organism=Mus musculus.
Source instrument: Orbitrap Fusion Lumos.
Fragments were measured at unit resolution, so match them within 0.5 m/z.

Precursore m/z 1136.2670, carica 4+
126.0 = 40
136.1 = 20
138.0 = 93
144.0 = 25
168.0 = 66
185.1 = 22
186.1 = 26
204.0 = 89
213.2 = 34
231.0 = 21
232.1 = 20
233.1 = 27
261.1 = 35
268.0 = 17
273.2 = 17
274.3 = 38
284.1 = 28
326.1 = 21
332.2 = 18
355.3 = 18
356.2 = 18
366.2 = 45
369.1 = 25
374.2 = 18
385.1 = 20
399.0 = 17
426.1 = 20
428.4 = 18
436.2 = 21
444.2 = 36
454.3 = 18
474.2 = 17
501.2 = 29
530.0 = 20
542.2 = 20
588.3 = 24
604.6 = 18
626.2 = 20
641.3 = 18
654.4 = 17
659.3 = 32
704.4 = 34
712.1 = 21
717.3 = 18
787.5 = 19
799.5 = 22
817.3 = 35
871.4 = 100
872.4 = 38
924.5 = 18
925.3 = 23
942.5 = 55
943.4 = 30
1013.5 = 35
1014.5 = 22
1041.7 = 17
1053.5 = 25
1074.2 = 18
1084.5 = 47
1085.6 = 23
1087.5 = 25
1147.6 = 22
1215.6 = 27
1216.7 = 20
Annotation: none made
Best match: not identified
Measured neutral mass: 4541.039 Da